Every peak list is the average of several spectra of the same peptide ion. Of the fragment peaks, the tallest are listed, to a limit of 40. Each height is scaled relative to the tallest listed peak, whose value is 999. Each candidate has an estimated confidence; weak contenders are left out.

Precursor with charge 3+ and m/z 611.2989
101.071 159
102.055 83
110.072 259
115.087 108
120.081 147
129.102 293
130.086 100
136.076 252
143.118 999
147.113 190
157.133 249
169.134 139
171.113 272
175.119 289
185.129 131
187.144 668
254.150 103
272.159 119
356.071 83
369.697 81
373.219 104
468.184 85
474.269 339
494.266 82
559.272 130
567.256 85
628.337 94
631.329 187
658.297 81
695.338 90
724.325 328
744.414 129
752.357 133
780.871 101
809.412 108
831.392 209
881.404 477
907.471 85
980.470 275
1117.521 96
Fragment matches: 175.119 y1 | 373.219 y3 | 474.269 y4 | 752.357 y6 | 881.404 y7 | 980.470 y8 | 1117.521 y9 | 559.272 y9²⁺ | 724.325 y12²⁺ | 780.871 y13²⁺ | 831.392 y14²⁺ | 171.113 b2 | 272.159 b3 | 658.297 y11-H2O²⁺ | 254.150 b3-H2O | 143.118 a2 | 468.184 int(NTS(+27.99)H) | 102.055 E immonium | 110.072 H immonium | 136.076 Y immonium
Likeliest peptide: GITINTS(+27.99)HVEYDTPTR
Confidence: low
Not ruled out: GITINT(+27.99)SHVEYDTPTR [low]

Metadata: Sample source (organism): Escherichia coli. How were the ions fragmented? By HCD.